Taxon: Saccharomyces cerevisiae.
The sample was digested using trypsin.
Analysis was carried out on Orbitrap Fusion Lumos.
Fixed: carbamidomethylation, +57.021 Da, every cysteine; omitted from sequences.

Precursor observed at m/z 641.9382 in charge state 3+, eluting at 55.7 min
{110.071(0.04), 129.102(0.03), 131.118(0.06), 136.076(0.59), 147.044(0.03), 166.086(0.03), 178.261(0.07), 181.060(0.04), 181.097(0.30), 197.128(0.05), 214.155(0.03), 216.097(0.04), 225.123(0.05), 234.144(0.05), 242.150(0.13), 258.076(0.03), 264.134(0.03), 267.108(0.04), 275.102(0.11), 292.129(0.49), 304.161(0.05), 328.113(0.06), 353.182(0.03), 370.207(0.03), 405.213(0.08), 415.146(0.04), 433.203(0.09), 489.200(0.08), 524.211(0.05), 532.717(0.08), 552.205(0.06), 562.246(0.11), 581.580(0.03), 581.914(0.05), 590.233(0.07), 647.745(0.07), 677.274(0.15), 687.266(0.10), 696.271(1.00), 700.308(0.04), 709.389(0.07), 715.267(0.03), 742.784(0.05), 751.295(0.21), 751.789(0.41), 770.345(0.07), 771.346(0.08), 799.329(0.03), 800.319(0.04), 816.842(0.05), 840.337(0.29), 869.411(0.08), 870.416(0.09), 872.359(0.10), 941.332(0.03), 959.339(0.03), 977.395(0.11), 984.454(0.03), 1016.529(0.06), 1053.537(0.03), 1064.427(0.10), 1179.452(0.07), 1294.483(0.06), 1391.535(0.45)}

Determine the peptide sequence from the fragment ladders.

Precursor record: m/z 641.9382 | charge 3+ | neutral mass 1922.793 Da.

From the C-terminus, the y series, with water plus one proton (19.018) as its origin:
y2 304.161: +285.143 = perhaps E + R, or V + W (order unknown)
y3 433.203: +129.042 = E
y4 562.246: +129.043 = E
y5 677.274: +115.028 = D
y6 840.337: +163.063 = Y
y7 977.395: +137.058 = H
y8 1064.427: +87.032 = S
y9 1179.452: +115.025 = D
y10 1294.483: +115.031 = D
y11 1391.535: +97.052 = P
MH+ minus the last y ion: 532.27 = a stretch that the mass alone does not identify

b ladder (N-terminus first), start = proton (1.007):
b2 292.129: +291.122 = perhaps Q + Y (order unknown)
b3 405.213: +113.084 = L/I

Between the cleavages of b 405.213 and y 1391.535, by the precursor mass: 128.06 = Q

Putting the steps together: [291.122 Da]LQPDDSHYDEE[285.143 Da]. This is not a full sequence. L stands for leucine or isoleucine, which have the same mass.

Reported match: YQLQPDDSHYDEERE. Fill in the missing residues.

Gap 291.122 -> YQ (291.122)
Gap 285.143 -> RE (285.144)
Whole peptide: calculated 1922.792 Da, measured 1922.793.

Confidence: firm, 99%
Matched peaks:
304.16	y2
433.20	y3
562.25	y4
677.27	y5
840.34	y6
977.40	y7
489.20	y7++
1064.43	y8
532.72	y8++
1179.45	y9
590.23	y9++
1294.48	y10
647.75	y10++
1391.54	y11
696.27	y11++
816.84	y13++
292.13	b2
405.21	b3
687.27	y11-H2O++
751.30	y12-H2O++
751.79	y12-NH3++
872.36	y14-NH3++
275.10	b2-NH3
264.13	a2
214.16	internal QL-CO
242.15	internal QL
328.11	internal PDD
370.21	internal QLQ
415.15	internal PDDS
552.21	internal PDDSH
715.27	internal PDDSHY
110.07	immonium H
136.08	immonium Y